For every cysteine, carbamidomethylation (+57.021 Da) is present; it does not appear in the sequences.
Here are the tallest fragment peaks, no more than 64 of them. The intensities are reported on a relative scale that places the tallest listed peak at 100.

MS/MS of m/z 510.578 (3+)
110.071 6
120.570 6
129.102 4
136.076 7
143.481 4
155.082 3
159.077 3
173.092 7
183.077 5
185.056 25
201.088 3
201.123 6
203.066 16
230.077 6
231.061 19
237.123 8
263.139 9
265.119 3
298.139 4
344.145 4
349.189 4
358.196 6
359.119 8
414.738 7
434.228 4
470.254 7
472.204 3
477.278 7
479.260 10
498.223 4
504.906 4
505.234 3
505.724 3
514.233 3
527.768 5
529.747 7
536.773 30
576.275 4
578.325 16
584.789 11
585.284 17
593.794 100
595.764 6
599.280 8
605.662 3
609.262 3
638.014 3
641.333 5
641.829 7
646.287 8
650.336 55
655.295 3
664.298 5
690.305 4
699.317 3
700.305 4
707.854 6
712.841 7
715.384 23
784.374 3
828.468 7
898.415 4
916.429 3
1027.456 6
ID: DDINDEIHTSSRK (0.99)
Modified residues: none
Elemental formula: C61H100N20O26
Explained intensity: 67%
Bonds covered: 9 of 12
Observed mass: 1528.712 Da
Assignments: imm(H) 110.071 | y1-H2O 129.102 | a2 203.066 | internal-ND 230.077 | b2 231.061 | b3 344.145 | y6-H2O²⁺ 349.189 | y6²⁺ 358.196 | internal-NDE 359.119 | y7²⁺ 414.738 | y8-H2O²⁺ 470.254 | internal-INDE 472.204 | y4 477.278 | y8²⁺ 479.260 | precursor-NH3³⁺ 504.906 | y9-H2O²⁺ 527.768 | y9²⁺ 536.773 | y5 578.325 | y10-H2O²⁺ 584.789 | y10-NH3²⁺ 585.284 | y10²⁺ 593.794 | y11-H2O²⁺ 641.333 | y11-NH3²⁺ 641.829 | y11²⁺ 650.336 | y12²⁺ 707.854 | y6 715.384 | y7 828.468

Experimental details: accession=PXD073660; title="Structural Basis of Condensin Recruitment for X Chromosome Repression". The sample analysed here came from Caenorhabditis elegans. Sample conditions: treatment: BS3 cross-linking; dose: 0.5 mM BS3; extract: in-gel trypsin digest of cross-linked bands. Peptides were produced with trypsin as the protease. Analysis was carried out on Orbitrap Ascend.